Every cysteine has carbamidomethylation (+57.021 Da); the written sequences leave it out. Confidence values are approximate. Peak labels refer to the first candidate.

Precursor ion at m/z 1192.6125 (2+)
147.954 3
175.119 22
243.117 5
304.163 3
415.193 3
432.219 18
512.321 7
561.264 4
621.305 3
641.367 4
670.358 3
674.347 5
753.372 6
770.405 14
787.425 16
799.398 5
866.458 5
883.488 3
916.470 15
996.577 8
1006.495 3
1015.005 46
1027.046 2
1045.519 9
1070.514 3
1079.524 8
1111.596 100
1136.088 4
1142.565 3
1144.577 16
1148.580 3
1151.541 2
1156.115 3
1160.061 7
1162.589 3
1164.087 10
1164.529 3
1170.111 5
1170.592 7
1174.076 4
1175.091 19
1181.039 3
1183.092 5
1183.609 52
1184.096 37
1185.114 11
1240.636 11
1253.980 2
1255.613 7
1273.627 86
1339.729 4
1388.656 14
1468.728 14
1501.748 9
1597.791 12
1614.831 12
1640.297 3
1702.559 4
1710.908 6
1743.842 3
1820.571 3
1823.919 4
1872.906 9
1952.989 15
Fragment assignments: 175.119 (y1); 304.163 (y2); 415.193 (y3-NH3); 432.219 (y3); 512.321 (b4); 561.264 (y4); 641.367 (b5); 670.358 (b11++); 674.347 (y5); 753.372 (b6-NH3); 770.405 (b6); 787.425 (y6); 799.398 (b13++); 866.458 (b7-NH3); 883.488 (b7); 916.470 (y7); 996.577 (b8); 1006.495 (y16-NH3++); 1015.005 (y16++); 1045.519 (y8); 1070.514 (y17-H2O++); 1079.524 (y17++); 1111.596 (b9); 1136.088 (y18++); 1144.577 (y9); 1183.609 (precursor-H2O++); 1184.096 (precursor-NH3++); 1240.636 (b10); 1255.613 (y10-H2O); 1273.627 (y10); 1339.729 (b11); 1388.656 (y11); 1468.728 (b12); 1501.748 (y12); 1597.791 (b13); 1614.831 (y13); 1710.908 (b14); 1743.842 (y14); 1872.906 (y15); 1952.989 (b16)
Call: LLEREELLDEVEELLEQER
Confidence: very strong
Lower-ranked matches: none
PTMs: none
Elemental formula: C102H170N26O39
Theoretical neutral mass: 2383.2118 Da
Cleavages seen: 18 of 18
Measured neutral mass: 2383.210 Da
Order not fixed by the main ion series: none

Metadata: Conditions of this sample: run type: standard. Ion dissociation was performed by HCD. The sample consists of synthetic peptides.